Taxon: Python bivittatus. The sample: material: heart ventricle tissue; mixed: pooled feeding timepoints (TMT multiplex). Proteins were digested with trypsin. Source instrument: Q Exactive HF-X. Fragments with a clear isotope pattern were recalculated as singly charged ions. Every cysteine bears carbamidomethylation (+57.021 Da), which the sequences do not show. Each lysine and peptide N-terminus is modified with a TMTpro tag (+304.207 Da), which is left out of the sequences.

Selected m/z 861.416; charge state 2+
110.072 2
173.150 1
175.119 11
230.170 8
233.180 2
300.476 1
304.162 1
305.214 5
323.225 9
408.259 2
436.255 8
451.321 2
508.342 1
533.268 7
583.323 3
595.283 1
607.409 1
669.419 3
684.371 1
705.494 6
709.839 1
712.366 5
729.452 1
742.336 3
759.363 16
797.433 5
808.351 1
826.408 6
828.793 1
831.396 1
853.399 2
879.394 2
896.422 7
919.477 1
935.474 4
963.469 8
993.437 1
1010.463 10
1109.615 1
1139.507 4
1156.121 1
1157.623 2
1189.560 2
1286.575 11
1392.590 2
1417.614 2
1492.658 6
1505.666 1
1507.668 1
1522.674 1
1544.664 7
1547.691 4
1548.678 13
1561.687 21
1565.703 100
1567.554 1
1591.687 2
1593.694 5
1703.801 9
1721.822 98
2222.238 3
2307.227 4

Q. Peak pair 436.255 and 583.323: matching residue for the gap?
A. The gap equals 147.068 and corresponds to phenylalanine (F), which has a residue mass of 147.068.

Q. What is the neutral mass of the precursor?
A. 1720.817 Da, found by subtracting 1.00728 from the m/z and multiplying the difference by 2.

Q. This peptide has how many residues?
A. Residue count: 11.

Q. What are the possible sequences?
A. MFQ[+0.9840]NHPETQER - confident

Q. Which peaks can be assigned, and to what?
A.
- 175.119: y1 +R
- 304.162: y2 +E
- 533.268: y4 +TQ
- 759.363: y6 +PE
- 896.422: y7 +H
- 1010.463: y8 +N
- 1139.507: y9 +Q[+0.9840]
- 1286.575: y10 +F
- 436.255: b1 +M
- 583.323: b2 +F
- 712.366: b3 +Q[+0.9840]
- 826.408: b4 +N
- 963.469: b5 +H
- 1189.560: b7 +PE
- 595.283: b7++
- 709.839: b9++ +TQ
- 742.336: y6-NH3
- 879.394: y7-NH3
- 993.437: y8-NH3
- 408.259: a1
- 684.371: a3
- 935.474: a5
- 1721.822: parent
- 110.072: immonium H
- 305.214: cleaved tag

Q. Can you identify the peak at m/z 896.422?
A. Assignment for m/z 896.422: y7, i.e. the last 7 residues (HPETQER), charge 1+.

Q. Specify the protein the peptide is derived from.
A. Myoglobin (MB, A0A9F2N9H4), residues 33 to 43.